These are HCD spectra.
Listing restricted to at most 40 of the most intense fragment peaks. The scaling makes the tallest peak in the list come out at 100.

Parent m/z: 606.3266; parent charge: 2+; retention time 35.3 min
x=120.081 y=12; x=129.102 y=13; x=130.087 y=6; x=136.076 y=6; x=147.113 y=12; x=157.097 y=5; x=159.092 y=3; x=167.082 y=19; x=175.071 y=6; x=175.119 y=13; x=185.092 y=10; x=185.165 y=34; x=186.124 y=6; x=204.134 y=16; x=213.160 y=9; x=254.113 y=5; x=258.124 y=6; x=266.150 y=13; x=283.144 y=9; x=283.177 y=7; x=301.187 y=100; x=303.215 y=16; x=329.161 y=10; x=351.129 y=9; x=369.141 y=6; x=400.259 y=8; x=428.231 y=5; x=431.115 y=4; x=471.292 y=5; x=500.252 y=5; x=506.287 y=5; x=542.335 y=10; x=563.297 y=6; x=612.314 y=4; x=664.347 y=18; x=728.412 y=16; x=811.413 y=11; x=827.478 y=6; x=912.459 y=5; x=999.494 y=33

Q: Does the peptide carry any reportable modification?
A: Negative.

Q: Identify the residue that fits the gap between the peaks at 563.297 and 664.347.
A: Measured gap 101.050 versus residue mass 101.048: a match to threonine (T).

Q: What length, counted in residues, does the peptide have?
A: It contains 10 residues.

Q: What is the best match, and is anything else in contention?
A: LVSTFTMEKR [99%]

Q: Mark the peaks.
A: y1 at 175.119, y2 at 303.215, y4 at 563.297, y5 at 664.347, y6 at 811.413, y7 at 912.459, y8 at 999.494, y8++ at 500.252, b2 at 213.160, a2 at 185.165, imm. F at 120.081